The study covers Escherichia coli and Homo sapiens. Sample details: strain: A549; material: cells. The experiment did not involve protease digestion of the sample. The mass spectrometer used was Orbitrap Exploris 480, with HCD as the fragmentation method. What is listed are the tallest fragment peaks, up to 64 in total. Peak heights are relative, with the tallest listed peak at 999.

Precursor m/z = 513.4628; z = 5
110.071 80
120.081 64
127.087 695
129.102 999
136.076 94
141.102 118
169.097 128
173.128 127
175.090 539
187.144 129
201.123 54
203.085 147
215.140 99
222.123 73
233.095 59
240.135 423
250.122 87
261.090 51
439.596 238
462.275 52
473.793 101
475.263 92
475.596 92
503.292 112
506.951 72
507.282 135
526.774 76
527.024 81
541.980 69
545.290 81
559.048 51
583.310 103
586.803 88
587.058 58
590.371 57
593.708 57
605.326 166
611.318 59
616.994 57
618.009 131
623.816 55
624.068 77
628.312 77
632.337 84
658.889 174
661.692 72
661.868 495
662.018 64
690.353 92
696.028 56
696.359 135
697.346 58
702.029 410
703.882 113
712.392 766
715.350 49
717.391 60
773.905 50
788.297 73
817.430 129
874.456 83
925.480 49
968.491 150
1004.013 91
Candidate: AMEKPASTNSDDVRDEKVKVLKC
Match probability: 0.99
Elemental formula: C106H183N31O38S2
Mass error: -0.2 ppm
Protein match: Glucose-6-phosphate 1-dehydrogenase (G6PD, P11413)
Location: 272-294
Taxon: Homo sapiens
Neutral mass: 2562.278 Da
Residues the ladder does not order: A1-M2, E3-K4, S10-D12, V13-D15, E16-V18, V20-L21, K22-C23
Peaks accounted for:
- y2, 250.122
- y4, 462.275
- y5, 590.371
- y8(2+), 473.793
- y11(2+), 658.889
- y11(3+), 439.596
- y14(2+), 817.430
- y14(3+), 545.290
- y15(2+), 874.456
- y15(3+), 583.310
- y16(3+), 616.994
- y17(2+), 968.491
- y18(2+), 1004.013
- y19(3+), 702.029
- b2, 203.085
- b6, 628.312
- b7, 715.350
- y2-NH3, 233.095
- a2, 175.090